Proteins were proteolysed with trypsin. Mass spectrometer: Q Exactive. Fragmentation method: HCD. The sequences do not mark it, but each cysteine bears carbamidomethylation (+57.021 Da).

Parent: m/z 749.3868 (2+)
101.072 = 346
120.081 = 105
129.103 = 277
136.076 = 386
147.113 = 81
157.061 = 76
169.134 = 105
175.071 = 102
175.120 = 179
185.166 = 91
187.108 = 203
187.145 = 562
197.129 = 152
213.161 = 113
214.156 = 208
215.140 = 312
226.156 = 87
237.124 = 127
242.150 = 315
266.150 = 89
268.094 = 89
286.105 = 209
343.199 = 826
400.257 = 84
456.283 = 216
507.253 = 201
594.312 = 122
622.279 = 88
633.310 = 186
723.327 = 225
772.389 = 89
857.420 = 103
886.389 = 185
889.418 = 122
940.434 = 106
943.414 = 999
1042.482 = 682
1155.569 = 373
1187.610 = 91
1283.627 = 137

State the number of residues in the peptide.
14 residues.

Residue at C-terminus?
That is arginine (R).

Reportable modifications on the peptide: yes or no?
No modifications to list.

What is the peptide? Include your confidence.
1) TIQIVGYTDSTGSR [0.99]

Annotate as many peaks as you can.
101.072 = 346 imm Q
120.081 = 105 unknown
129.103 = 277 unknown
136.076 = 386 imm Y
147.113 = 81 unknown
157.061 = 76 unknown
169.134 = 105 unknown
175.071 = 102 unknown
175.120 = 179 y1
185.166 = 91 internal IV-CO
187.108 = 203 unknown
187.145 = 562 a2
197.129 = 152 b2-H2O
213.161 = 113 internal IV
214.156 = 208 internal IQ-CO
215.140 = 312 b2
226.156 = 87 unknown
237.124 = 127 unknown
242.150 = 315 internal IQ
266.150 = 89 unknown
268.094 = 89 unknown
286.105 = 209 unknown
343.199 = 826 b3
400.257 = 84 unknown
456.283 = 216 b4
507.253 = 201 y5
594.312 = 122 unknown
622.279 = 88 y6
633.310 = 186 y12-H2O^2
723.327 = 225 y7
772.389 = 89 unknown
857.420 = 103 unknown
886.389 = 185 y8
889.418 = 122 unknown
940.434 = 106 unknown
943.414 = 999 y9
1042.482 = 682 y10
1155.569 = 373 y11
1187.610 = 91 unknown
1283.627 = 137 y12

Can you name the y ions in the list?
y1, y5, y6, y7, y8, y9, y10, y11 and y12.

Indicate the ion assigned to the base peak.
The ion y9 gives the peak at m/z 943.414; it corresponds to the last 9 residues (GYTDSTGSR), charge 1+.